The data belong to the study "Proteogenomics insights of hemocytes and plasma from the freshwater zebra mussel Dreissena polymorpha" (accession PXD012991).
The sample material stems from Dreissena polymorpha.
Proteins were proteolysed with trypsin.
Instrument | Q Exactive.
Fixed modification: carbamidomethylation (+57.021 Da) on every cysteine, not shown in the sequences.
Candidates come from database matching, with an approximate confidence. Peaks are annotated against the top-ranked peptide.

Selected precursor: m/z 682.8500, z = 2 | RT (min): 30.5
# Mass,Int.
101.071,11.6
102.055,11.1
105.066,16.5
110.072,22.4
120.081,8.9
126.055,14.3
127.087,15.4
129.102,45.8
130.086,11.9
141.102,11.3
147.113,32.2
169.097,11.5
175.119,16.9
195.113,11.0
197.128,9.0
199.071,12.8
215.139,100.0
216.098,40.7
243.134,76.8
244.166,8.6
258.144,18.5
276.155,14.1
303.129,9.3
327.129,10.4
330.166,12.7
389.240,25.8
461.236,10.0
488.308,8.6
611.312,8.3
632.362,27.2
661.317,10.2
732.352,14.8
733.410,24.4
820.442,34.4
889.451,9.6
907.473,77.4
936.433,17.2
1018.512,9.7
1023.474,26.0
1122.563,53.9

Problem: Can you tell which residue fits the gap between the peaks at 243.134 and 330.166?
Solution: Observed difference: 87.032. Matching residue: serine (S). Residue mass: 87.032.

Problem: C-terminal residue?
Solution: Lysine, symbol K.

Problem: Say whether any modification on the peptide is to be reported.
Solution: No, nothing to report.

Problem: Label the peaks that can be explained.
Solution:
- imm. Q, 101.07
- imm. E, 102.06
- y(1)-H2O, 129.10
- y(1)-NH3, 130.09
- y(1), 147.11
- a(2), 215.14
- int SQ, 216.10
- b(2), 243.13
- y(2)-H2O, 258.14
- y(2), 276.16
- int SQS, 303.13
- b(3), 330.17
- y(3), 389.24
- y(4), 488.31
- y(6), 632.36
- y(7), 733.41
- y(8), 820.44
- y(9), 907.47
- y(10)-NH3, 1018.51
- y(11), 1122.56

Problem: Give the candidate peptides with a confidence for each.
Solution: {"LESQSSTGSVLEK": "firm"}

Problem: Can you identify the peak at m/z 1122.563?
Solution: The peak at m/z 1122.563 comes from y(11), that is, the last 11 residues (SQSSTGSVLEK), charge 1+.

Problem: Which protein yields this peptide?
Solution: Uncharacterized protein (DPMN_088340, A0A9D4QX75), residues 403 to 415.

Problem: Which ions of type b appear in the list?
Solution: b2 and b3.